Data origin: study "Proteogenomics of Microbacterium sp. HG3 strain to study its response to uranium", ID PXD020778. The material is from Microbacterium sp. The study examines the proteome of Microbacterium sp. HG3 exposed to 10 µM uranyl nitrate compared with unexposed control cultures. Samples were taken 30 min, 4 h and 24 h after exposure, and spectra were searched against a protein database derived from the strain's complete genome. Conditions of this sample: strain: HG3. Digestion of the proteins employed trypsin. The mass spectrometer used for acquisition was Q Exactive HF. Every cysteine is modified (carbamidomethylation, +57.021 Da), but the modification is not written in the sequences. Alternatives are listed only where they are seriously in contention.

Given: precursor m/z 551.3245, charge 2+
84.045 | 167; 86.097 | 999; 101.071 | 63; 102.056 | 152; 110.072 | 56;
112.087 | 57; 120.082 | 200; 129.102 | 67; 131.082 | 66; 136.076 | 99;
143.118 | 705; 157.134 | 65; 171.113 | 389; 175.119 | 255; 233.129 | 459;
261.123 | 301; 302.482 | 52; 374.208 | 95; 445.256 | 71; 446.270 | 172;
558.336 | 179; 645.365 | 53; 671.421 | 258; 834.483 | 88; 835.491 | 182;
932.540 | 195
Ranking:
1. GLPYLLQAAR | firm
Modifications: none
Chemical formula: C51H84N14O13
Calculated monoisotopic mass: 1100.6342 Da
Precursor error: +0.2 ppm
Explained intensity: 77%
Backbone bonds with an ion: 6 of 9
Neutral mass: 1100.634 Da
Stretches of unproven order: G1-L2, Q7-A9
Peak identities: 175.119 y1; 445.256 y4; 558.336 y5; 671.421 y6; 834.483 y7; 171.113 b2; 143.118 a2; 233.129 internal PY-CO; 261.123 internal PY; 374.208 internal LPY; 84.045 imm Q-NH3; 86.097 imm L/I; 101.071 imm Q; 112.087 imm R-NH3; 136.076 imm Y